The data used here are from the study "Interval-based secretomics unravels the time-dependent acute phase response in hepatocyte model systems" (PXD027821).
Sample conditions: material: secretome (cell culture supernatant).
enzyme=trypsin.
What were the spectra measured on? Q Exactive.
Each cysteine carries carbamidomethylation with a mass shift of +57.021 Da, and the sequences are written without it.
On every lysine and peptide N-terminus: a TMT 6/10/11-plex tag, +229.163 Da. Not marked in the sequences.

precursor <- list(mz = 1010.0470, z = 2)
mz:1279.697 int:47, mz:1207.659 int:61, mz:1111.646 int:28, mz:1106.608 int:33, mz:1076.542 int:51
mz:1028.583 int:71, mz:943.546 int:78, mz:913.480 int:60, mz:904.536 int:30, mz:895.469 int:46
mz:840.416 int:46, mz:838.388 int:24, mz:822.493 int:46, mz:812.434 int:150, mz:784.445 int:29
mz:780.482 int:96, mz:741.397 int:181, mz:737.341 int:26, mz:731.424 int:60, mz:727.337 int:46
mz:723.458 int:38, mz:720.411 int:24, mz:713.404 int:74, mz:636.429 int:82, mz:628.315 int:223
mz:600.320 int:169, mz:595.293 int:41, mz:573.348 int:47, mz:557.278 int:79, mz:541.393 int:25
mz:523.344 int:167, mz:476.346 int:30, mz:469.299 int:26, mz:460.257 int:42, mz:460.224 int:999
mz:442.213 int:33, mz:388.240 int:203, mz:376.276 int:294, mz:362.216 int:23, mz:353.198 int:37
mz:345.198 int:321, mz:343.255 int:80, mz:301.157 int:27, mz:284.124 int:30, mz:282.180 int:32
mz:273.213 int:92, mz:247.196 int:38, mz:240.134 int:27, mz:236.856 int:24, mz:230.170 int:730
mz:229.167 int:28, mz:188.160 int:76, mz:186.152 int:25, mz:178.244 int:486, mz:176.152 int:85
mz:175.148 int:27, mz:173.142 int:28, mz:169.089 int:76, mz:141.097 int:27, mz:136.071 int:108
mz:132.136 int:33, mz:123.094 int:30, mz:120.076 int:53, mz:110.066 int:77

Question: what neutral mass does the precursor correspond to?
The m/z less the proton mass (1.00728), all multiplied by 2, is 2018.079 Da.

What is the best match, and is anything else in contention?
DDPALATYYGSLFK 99%

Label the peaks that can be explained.
- y1 +K, 376.276
- y2 +F, 523.344
- y3 +L, 636.429
- y4 +S, 723.458
- y5 +G, 780.482
- y6 +Y, 943.546
- y7 +Y, 1106.608
- y8 +T, 1207.659
- b1 +D, 345.198
- b2 +D, 460.224
- b3 +P, 557.278
- b4 +A, 628.315
- b5 +L, 741.397
- b6 +A, 812.434
- b7 +T, 913.480
- b8 +Y, 1076.542
- b2-H2O, 442.213
- b7-H2O, 895.469
- a4, 600.320
- a5, 713.404
- a6, 784.445
- int. PAL, 282.180
- int. DPA, 284.124
- intact tag, 230.170

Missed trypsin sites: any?
None present.